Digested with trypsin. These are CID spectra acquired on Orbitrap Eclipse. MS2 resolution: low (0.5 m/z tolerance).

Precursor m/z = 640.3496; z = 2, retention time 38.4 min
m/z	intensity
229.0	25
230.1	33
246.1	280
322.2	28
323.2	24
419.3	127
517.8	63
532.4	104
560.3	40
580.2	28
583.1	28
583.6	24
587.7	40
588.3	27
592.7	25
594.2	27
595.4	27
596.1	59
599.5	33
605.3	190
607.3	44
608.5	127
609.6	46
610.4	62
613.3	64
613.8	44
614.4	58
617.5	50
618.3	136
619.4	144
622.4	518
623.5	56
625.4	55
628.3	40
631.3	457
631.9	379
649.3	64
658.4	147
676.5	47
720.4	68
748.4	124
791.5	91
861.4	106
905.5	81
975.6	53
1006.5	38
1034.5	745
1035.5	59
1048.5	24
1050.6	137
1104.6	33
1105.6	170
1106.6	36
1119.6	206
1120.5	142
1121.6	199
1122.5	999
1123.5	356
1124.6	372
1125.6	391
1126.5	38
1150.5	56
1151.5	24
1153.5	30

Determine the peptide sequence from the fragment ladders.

Neutral precursor mass: 1278.685 Da, from m/z 640.3496 at charge 2+.

Reading the y ions from the C-terminus, with water plus a proton (19.018) as the start:
y2 246.1: +227.1 = a gap consistent with A + R, or L/I + N, or Q + V
y? 560.3: +314.2 = a gap consistent with Q + W
y? 748.4: +188.1 = a gap consistent with G + M, or S + T
y? 861.4: +113.0 = L/I
Interval from the last y ion to the full peptide (MH+): 418.3 = N with the terminal +304.21

b-ion series, N-terminus onward, starting at 1.007 (a proton):
b1 419.3: +418.3 = N with the terminal +304.21
b2 532.4: +113.1 = L/I
b3 619.4: +87.0 = S
b4 720.4: +101.0 = T
b5 791.5: +71.1 = A
b6 905.5: +114.0 = N
b7 1034.5: +129.0 = E
b8 1105.6: +71.1 = A
From the end of the b ladder to the whole peptide (MH+, less water): 156.1 = R

The peptide that matches is (tmtpro)-NLSTANEAR, with a calculated mass of 1278.685 Da. These steps cannot tell L from I.

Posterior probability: 99%
Peak assignments:
246.1 → y2+
419.3 → b1+
532.4 → b2+
560.3 → y5+
619.4 → b3+
631.3 → precursor-H2O++
720.4 → b4+
748.4 → y7+
791.5 → b5+
861.4 → y8+
905.5 → b6+
1006.5 → a7+
1034.5 → b7+
1035.5 → b7+ M+1
1105.6 → b8+
1106.6 → b8+ M+1